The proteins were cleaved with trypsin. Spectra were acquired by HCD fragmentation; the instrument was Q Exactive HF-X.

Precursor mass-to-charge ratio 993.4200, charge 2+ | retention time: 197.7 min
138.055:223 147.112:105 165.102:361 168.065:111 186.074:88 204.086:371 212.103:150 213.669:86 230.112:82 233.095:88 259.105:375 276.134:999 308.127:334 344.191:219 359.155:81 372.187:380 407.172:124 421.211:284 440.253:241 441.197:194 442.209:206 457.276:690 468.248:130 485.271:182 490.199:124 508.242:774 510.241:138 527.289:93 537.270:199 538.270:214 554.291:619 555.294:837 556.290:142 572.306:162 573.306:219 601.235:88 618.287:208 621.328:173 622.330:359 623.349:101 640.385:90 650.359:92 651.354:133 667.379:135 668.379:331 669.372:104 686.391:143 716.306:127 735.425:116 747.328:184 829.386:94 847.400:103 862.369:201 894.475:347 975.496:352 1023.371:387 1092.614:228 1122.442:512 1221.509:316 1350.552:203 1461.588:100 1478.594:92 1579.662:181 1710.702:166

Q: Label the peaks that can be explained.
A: 147.112 -> y1, 457.276 -> y4, 618.287 -> y5, 747.328 -> y6, 862.369 -> y7, 1023.371 -> y8, 1122.442 -> y9, 1221.509 -> y10, 1350.552 -> y11, 1478.594 -> y12, 1579.662 -> y13, 1710.702 -> y14, 276.134 -> b2, 407.172 -> b3, 440.253 -> y4-NH3, 1461.588 -> y12-NH3, 259.105 -> b2-NH3, 359.155 -> internal TQE, 490.199 -> internal MTQE

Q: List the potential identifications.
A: FQMTQEVVC[+58.0055]DEC[+58.0055]PNVK [99%]

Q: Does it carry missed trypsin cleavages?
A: Zero.

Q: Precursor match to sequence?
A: theoretical_mz=993.4181; error=+1.9 ppm.

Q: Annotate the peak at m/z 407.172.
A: At m/z 407.172: b3, corresponding to the first 3 residues (FQM), charge 1+.

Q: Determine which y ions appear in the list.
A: y1, y4, y5, y6, y7, y8, y9, y10, y11, y12, y13 and y14.